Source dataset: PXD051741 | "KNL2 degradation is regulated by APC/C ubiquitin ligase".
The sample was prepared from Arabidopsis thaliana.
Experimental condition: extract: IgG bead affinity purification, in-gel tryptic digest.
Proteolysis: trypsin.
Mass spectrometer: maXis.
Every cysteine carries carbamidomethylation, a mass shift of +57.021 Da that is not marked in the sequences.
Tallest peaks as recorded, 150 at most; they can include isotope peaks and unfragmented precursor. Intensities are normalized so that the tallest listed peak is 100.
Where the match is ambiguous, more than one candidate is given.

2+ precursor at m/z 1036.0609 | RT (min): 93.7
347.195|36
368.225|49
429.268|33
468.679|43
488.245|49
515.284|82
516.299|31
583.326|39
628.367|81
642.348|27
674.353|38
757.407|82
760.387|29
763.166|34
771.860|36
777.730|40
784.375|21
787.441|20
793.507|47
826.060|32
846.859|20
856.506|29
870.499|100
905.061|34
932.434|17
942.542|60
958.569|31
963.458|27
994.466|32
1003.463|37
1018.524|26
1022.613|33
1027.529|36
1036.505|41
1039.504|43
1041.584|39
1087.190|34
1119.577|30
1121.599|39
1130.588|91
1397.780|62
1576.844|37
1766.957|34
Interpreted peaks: 368.225 (b3), 515.284 (b4), 516.299 (y4), 628.367 (b5), 674.353 (y6), 757.407 (b6), 787.441 (y7), 870.499 (b7), 1027.529 (parent-NH3^2), 1130.588 (y10), 1397.780 (b12)
Leading candidate: [Delta:H(2)C(2)]-LLDFLEIASQQLSANLNR
Certainty: probable, 90%
Other candidates: none found
Modifications: an acetaldehyde adduct on the N-terminus
Mass error: -1.8 ppm
Cleavages seen: 9 of 17
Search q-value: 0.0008